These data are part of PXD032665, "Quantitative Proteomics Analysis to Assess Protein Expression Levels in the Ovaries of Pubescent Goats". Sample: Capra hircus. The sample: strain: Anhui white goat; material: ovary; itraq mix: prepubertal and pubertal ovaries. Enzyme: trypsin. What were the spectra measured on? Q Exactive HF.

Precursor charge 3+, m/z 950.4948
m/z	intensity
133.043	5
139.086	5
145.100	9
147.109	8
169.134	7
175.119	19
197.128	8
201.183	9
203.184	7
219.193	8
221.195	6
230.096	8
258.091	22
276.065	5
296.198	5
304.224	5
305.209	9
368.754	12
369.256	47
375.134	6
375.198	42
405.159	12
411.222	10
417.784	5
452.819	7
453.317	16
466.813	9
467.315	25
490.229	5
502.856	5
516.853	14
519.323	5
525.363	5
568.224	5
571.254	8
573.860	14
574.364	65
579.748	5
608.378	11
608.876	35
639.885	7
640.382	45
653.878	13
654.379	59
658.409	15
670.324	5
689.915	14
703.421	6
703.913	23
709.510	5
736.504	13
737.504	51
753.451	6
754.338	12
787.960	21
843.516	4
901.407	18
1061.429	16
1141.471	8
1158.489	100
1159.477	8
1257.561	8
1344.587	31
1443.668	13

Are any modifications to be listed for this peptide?
Yes. Modification entry: an iTRAQ 8-plex tag on the N-terminus, an iTRAQ 8-plex tag on K1, carbamidomethylation on C6 and carbamidomethylation on C12.

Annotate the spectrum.
y1 +R (175.119) | y3 +AE (375.198) | y4 +D (490.229) | y6 +YT (754.338) | y7 +F (901.407) | y8 +C(+57.02) (1061.429) | y9 +P (1158.489) | y9^2 (579.748) | y10 +V (1257.561) | y11 +S (1344.587) | y12 +V (1443.668) | b1 +(+304.21)-K(+304.21) (737.504) | b1^2 (369.256) | b2^2 +P (417.784) | b3^2 +V (467.315) | b4^2 +V (516.853) | b5^2 +D (574.364) | b6^2 +C(+57.02) (654.379) | b7^2 +V (703.913) | b8^2 +V (753.451) | y9-NH3 (1141.471) | b9-H2O^2 (787.960) | a1 (709.510) | PV-CO internal (169.134) | PV internal (197.128) | PC(+57.02)-CO internal (230.096) | PC(+57.02) internal (258.091) | DC(+57.02) internal (276.065) | PVV internal (296.198) | VDC(+57.02) internal (375.134) | PC(+57.02)F internal (405.159) | PVVD internal (411.222) | PC(+57.02)FY internal (568.224) | PVVDC(+57.02) internal (571.254) | PVVDC(+57.02)V internal (670.324) | Imm-C(cam) (133.043)

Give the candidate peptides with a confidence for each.
(+304.21)-K(+304.21)PVVDC(+57.02)VVSVPC(+57.02)FYTDAER
Confidence: high
Alternatives: none

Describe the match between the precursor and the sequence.
The m/z should be 950.4977 in theory, so the error is -3.1 ppm.

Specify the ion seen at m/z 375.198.
The peak at m/z 375.198 belongs to y3, i.e. the last 3 residues (AER), charge 1+.